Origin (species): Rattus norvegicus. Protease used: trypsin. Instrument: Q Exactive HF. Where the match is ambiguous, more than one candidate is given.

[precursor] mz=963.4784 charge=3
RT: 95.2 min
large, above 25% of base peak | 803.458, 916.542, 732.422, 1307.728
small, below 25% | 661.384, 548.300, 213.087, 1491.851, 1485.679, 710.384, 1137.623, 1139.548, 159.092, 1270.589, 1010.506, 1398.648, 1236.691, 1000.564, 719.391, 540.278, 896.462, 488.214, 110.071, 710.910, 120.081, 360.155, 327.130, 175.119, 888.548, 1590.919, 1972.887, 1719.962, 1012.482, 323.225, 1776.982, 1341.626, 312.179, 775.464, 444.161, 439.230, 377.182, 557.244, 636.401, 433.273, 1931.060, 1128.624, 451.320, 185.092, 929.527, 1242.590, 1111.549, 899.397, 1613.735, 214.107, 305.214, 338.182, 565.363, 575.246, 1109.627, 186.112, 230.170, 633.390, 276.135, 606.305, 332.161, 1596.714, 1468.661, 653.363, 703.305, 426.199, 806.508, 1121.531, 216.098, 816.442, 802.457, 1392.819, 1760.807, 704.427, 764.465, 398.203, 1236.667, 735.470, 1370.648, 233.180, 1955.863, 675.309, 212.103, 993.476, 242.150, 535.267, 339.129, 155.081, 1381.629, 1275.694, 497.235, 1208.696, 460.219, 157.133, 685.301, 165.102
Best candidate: (tmtpro)-QDLAAIPDFQSGAMENWGLTTYR (99%)
Modifications: a TMTpro tag on the N-terminus
Theoretical neutral mass: 2887.4135 Da
Mass error: -0.1 ppm
Cleavages seen: 21 of 22
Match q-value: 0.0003
Observed mass: 2887.413 Da
Ions assigned: 175.12 (y1), 338.18 (y2), 439.23 (y3), 540.28 (y4), 653.36 (y5), 710.38 (y6), 896.46 (y7), 1010.51 (y8), 1139.55 (y9), 1270.59 (y10), 1341.63 (y11), 1398.65 (y12), 1485.68 (y13), 1613.74 (y14), 1760.81 (y15), 1972.89 (y17), 433.27 (b1), 548.30 (b2), 661.38 (b3), 732.42 (b4), 803.46 (b5), 916.54 (b6), 1128.62 (b8), 1275.69 (b9), 993.48 (y8-17), 1121.53 (y9-18), 1381.63 (y12-17), 1468.66 (y13-17), 1596.71 (y14-17), 1955.86 (y17-17), 633.39 (a3), 704.43 (a4), 775.46 (a5), 888.55 (a6), 185.09 (int PD-28), 213.09 (int PD), 216.10 (int QS), 276.14 (int FQ), 360.16 (int PDF), 488.21 (int PDFQ), 575.25 (int PDFQS), 120.08 (F immonium), 159.09 (W immonium), 305.21 (intact tag)